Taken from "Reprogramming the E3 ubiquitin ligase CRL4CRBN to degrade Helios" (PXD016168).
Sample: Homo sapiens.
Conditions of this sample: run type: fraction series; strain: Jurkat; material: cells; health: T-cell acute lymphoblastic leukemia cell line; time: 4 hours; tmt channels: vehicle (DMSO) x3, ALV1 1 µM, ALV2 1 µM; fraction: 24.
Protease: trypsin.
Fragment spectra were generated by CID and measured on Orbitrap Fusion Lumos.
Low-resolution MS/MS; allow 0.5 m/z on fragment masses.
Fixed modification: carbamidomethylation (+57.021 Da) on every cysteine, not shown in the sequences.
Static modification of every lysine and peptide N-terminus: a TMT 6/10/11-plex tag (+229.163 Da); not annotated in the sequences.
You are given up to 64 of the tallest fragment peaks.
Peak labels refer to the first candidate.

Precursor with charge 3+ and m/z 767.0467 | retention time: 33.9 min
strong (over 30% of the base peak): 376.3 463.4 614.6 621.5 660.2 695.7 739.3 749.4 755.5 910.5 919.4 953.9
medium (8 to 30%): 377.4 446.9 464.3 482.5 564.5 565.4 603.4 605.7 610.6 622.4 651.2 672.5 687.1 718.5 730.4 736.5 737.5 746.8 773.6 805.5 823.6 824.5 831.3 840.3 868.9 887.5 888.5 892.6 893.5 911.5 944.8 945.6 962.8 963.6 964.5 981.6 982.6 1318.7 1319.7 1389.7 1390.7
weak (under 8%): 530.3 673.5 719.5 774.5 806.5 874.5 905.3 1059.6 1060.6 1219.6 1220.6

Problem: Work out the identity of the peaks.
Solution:
376.3 y1 +K
463.4 y2 +S
564.5 y3 +T
621.5 y4 +G
736.5 y5 +D
823.6 y6 +S
910.5 y7 +S
981.6 y8 +A
672.5 b4
887.5 b6 +TN
1059.6 b8 +GD
530.3 b8^2
1219.6 b9 +C
610.6 b9^2
1318.7 b10 +V
660.2 b10^2
1389.7 b11 +A
695.7 b11^2
739.3 b12^2 +S
840.3 b14^2 +SD
919.4 b16^2 +GT
603.4 y4-H2O
718.5 y5-H2O
892.6 y7-H2O
773.6 b5 or b13-H2O^2
805.5 y6-H2O or y14-H2O^2
962.8 b17^2 or y17-H2O^2
377.4 y1 M+1
464.3 y2 M+1
622.4 y4 M+1
673.5 b4 M+1
737.5 y5 M+1
824.5 y6 M+1
911.5 y7 M+1
1220.6 b9 M+1

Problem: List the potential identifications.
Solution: {"QSNLTNGDCVASSDGTSK": "99%"}

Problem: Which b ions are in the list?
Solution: b4, b6, b8, b9, b10, b11, b12, b14 and b16.